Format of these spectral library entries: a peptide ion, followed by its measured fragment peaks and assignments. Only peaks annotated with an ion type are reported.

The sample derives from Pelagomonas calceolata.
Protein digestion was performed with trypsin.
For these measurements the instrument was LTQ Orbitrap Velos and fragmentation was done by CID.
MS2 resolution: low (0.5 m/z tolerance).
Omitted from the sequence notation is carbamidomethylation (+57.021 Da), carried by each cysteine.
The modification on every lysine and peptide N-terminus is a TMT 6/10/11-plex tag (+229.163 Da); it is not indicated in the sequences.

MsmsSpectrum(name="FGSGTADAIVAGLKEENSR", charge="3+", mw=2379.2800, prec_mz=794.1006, ms2=[(376.28, 17, "y3+"), (505.31, 12, "y4+"), (521.36, 11, "b3+"), (617.20, 31, "y9++"), (634.38, 9, "y5+"), (666.84, 14, "y10++"), (679.39, 17, "b5+"), (750.52, 14, "b6+"), (865.53, 74, "b7+"), (866.52, 29, "b7+ iso1"), (936.59, 53, "b8+"), (937.56, 24, "b8+ iso1"), (938.79, 38, "b15++"), (991.63, 16, "y6+"), (993.70, 10, "y18-H2O++"), (1003.36, 100, "b16++"), (1049.63, 18, "b9+"), (1050.64, 14, "b9+ iso1"), (1148.76, 14, "b10+"), (1161.76, 30, "y8+"), (1162.79, 17, "y8+ iso1"), (1219.79, 8, "b11+"), (1232.88, 26, "y9+"), (1233.90, 14, "y9+ iso1"), (1331.89, 14, "y10+"), (1332.88, 10, "y10+ iso1")])
Match probability: 99%

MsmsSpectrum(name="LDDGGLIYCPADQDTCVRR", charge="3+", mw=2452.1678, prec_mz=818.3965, ms2=[(346.15, 55, "y5++"), (458.34, 30, "b2+"), (467.99, 100, "y7++"), (573.31, 59, "b3+"), (574.24, 14, "b3+ iso1"), (600.35, 28, "y10-H2O++"), (609.53, 23, "y10++"), (630.18, 8, "b4+"), (687.34, 35, "b5+"), (688.36, 12, "b5+ iso1"), (691.23, 12, "y5+"), (771.12, 15, "y12++"), (772.42, 28, "a6+"), (913.56, 54, "b7+"), (914.53, 14, "b7+ iso1"), (917.47, 8, "y7-NH3+"), (941.01, 72, "y16++"), (998.68, 29, "y17++"), (1056.15, 8, "y18++"), (1076.56, 18, "b8+"), (1077.58, 11, "b8+ iso1"), (1139.97, 16, "b18++"), (1200.51, 13, "y10-NH3+"), (1201.57, 13, "y10-NH3+ iso1"), (1236.52, 12, "b9+"), (1237.62, 10, "b9+ iso1"), (1519.73, 27, "b12+"), (1520.69, 16, "b12+ iso1"), (1762.81, 22, "b14+"), (1763.69, 11, "b14+ iso1")])
Match probability: 99%

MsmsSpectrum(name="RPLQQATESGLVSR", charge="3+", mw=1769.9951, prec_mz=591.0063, ms2=[(344.23, 19, "y3-NH3+"), (362.83, 18, "b4++"), (426.79, 47, "b5++"), (513.09, 42, "b7++"), (531.33, 35, "y5+"), (618.40, 70, "y6+"), (619.39, 26, "y6+ iso1"), (649.44, 100, "b10++"), (706.00, 68, "b11++"), (747.35, 37, "y7+"), (748.43, 15, "y7+ iso1"), (755.52, 21, "b12++"), (799.10, 35, "b13++"), (848.46, 41, "y8+"), (849.48, 21, "y8+ iso1"), (919.60, 19, "y9+")])
Match probability: 99%

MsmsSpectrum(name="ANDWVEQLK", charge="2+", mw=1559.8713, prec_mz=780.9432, ms2=[(301.20, 7, "b1+"), (376.30, 24, "y1+"), (415.32, 9, "b2+"), (489.45, 14, "y2+"), (513.32, 4, "b3-NH3+"), (530.37, 100, "b3+"), (531.35, 20, "b3+ iso1"), (599.52, 4, "y3-H2O+"), (600.51, 6, "y3-NH3+"), (617.51, 23, "y3+"), (618.55, 6, "y3+ iso1"), (716.49, 19, "b4+"), (717.51, 7, "b4+ iso1"), (728.55, 6, "y4-H2O+"), (746.58, 27, "y4+"), (747.59, 9, "y4+ iso1"), (798.61, 4, "b5-NH3+"), (815.57, 16, "b5+"), (816.52, 6, "b5+ iso1"), (845.65, 15, "y5+"), (846.65, 7, "y5+ iso1"), (944.62, 21, "b6+"), (945.63, 10, "b6+ iso1"), (1031.75, 69, "y6+"), (1032.76, 40, "y6+ iso1"), (1072.67, 13, "b7+"), (1073.68, 8, "b7+ iso1"), (1146.75, 6, "y7+"), (1185.73, 9, "b8+"), (1186.73, 6, "b8+ iso1"), (1260.82, 7, "y8+"), (1261.78, 5, "y8+ iso1")])
Match probability: 99%